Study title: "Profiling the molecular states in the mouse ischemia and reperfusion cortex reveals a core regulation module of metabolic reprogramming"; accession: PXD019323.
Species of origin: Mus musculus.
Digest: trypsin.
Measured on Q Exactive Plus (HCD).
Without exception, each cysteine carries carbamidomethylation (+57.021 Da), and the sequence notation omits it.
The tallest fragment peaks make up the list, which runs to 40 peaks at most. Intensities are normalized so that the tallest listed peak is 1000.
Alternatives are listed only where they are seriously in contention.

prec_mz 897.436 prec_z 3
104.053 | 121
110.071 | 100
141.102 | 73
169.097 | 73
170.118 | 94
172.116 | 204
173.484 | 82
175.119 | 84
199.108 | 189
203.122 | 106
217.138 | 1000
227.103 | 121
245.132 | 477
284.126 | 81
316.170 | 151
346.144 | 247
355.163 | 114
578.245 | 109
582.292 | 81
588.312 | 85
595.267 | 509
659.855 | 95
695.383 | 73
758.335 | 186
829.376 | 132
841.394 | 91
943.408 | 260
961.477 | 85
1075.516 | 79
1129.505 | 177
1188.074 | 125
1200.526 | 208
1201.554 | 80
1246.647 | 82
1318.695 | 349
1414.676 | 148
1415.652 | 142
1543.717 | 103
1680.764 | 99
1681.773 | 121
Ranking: {"MLAPEGALNIHEK(+86.04)AWNAYPYCR": "fairly high, 90%"}
Modifications: hydroxyisobutyrylation on K13
Molecular formula: C121H180N32O34S2
Explained intensity: 72%
Bond coverage: 12 of 21
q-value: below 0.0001
Protein match: Phosphatidylinositol transfer protein alpha isoform (Pitpna, P53810)
Taxon: Mus musculus
Observed mass: 2689.286 Da
Stretches of unproven order: M1-L2, P4-I10, P19-C21
What each peak is: a2 217.138 | y4 595.267 | b2 245.132 | y7 943.408 | y9 1200.526 | int. PE-28 199.108 | y5 758.335 | y8 1129.505 | b3 316.170 | y10 1414.676 | y6 829.376 | y19(2+) 1188.074 | imm. M 104.053 | int. PE 227.103 | y12+i 1681.773 | int. APEG 355.163 | y4-17 578.245 | y11 1543.717 | imm. H 110.071 | y12 1680.764 | y1 175.119 | int. PEG 284.126 | int. PEGALN 582.292 | int. AP-28 141.102 | int. AP 169.097